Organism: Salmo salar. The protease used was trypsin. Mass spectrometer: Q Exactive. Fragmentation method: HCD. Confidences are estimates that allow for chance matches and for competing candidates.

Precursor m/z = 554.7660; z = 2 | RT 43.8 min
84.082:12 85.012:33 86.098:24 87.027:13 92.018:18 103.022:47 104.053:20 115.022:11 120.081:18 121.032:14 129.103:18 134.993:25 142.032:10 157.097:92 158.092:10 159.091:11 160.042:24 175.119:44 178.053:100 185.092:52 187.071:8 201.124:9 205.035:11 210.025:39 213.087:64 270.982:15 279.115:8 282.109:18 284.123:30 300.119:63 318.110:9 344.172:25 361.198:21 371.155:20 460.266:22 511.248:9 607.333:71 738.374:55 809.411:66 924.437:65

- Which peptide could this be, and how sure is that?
  SPDAMFVWR
Probability: 0.99

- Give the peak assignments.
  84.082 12 unknown
85.012 33 unknown
86.098 24 unknown
87.027 13 unknown
92.018 18 unknown
103.022 47 unknown
104.053 20 imm. M
115.022 11 unknown
120.081 18 imm. F
121.032 14 unknown
129.103 18 unknown
134.993 25 unknown
142.032 10 unknown
157.097 92 a(2)
158.092 10 y(1)-NH3
159.091 11 imm. W
160.042 24 unknown
175.119 44 y(1)
178.053 100 unknown
185.092 52 b(2)
187.071 8 internal-DA
201.124 9 unknown
205.035 11 unknown
210.025 39 unknown
213.087 64 internal-PD
270.982 15 unknown
279.115 8 internal-MF
282.109 18 b(3)-H2O
284.123 30 internal-PDA
300.119 63 b(3)
318.110 9 internal-DAM
344.172 25 y(2)-NH3
361.198 21 y(2)
371.155 20 b(4)
460.266 22 y(3)
511.248 9 y(8)^2
607.333 71 y(4)
738.374 55 y(5)
809.411 66 y(6)
924.437 65 y(7)

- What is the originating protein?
  Macrophage-capping protein (LOC106568976, A0A1S3LWQ4), residues 542 to 550 (not unique: other genes encoding it, 1).

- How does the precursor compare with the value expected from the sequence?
  Referenced to the computed m/z of 554.7659, the error is +0.3 ppm.

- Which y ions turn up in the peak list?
  y1, y2, y3, y4, y5, y6, y7 and y8.

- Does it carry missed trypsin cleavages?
  Missed sites: 0.